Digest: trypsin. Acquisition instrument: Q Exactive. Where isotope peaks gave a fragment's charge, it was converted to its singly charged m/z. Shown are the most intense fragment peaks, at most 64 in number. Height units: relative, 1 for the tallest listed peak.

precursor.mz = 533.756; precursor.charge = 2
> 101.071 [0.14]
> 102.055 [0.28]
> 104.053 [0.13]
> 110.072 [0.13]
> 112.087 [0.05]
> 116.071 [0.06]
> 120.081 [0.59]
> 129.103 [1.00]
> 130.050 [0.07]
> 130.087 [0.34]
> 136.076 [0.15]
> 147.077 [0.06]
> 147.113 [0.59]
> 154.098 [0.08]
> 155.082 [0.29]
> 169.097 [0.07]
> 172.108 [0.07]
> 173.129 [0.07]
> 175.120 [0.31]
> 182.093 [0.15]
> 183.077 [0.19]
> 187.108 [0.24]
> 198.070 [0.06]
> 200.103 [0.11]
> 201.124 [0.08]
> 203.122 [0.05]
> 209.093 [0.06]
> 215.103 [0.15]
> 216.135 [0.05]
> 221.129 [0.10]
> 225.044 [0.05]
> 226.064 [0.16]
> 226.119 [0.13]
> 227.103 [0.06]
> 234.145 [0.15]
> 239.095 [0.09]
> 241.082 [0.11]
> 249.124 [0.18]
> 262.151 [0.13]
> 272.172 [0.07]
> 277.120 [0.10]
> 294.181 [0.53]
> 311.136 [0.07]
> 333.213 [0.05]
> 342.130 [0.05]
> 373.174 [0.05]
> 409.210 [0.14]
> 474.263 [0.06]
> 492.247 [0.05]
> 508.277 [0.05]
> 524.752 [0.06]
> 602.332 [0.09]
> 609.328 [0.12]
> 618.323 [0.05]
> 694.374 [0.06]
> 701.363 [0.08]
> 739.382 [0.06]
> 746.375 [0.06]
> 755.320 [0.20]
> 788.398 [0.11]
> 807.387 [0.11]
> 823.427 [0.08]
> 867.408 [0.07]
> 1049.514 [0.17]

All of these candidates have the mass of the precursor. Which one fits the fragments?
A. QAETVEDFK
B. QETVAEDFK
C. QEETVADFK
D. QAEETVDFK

D - QAEETVDFK. b and y ions that find a matching peak: 5 for A, 3 for B, 3 for C and 7 for D.

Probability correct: 0.99
Assigned peaks: 101.071 [a1+] | 102.055 [imm E] | 120.081 [imm F] | 129.103 [y1-H2O+] | 130.087 [y1-NH3+] | 147.113 [y1+] | 172.108 [a2+] | 182.093 [b2-H2O+] | 183.077 [b2-NH3+] | 200.103 [b2+] | 294.181 [y2+] | 311.136 [b3-H2O+] | 409.210 [y3+] | 508.277 [y4+] | 524.752 [p-H2O++] | 609.328 [y5+] | 755.320 [b7-H2O+] | 867.408 [y7+]